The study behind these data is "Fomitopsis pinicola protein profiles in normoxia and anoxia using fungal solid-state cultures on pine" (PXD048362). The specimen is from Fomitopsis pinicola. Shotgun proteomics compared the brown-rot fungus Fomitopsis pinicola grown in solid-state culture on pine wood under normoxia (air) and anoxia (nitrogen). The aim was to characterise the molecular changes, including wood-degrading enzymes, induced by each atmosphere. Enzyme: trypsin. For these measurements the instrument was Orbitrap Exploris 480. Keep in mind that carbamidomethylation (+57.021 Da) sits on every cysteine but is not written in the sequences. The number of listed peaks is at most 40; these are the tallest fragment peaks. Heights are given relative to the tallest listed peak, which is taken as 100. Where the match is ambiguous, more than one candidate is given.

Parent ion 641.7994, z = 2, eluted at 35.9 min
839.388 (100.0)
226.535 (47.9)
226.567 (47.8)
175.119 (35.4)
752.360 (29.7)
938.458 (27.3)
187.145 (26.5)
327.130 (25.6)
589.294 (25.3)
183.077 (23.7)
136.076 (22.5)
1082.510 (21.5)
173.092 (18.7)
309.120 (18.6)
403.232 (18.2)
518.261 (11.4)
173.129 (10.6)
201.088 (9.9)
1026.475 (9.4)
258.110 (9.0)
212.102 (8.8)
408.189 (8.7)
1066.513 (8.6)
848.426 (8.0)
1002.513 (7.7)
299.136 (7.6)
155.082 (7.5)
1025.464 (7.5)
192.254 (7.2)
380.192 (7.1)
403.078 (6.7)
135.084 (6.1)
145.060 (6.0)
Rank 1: EAGSVSYADIDR
Chance of being right: 99%
Modifications: none; Monoisotopic mass: 1281.5837 Da; Explained intensity: 60%; Backbone bonds with an ion: 9 of 11; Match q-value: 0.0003; Observed mass: 1281.584 Da
Interpreted peaks: 175.12 y1 | 403.23 y3 | 518.26 y4 | 589.29 y5 | 752.36 y6 | 839.39 y7 | 938.46 y8 | 1082.51 y10 | 201.09 b2 | 258.11 b3 | 183.08 b2-18 | 327.13 b4-18 | 173.09 a2 | 145.06 int(GS) | 136.08 Imm-Y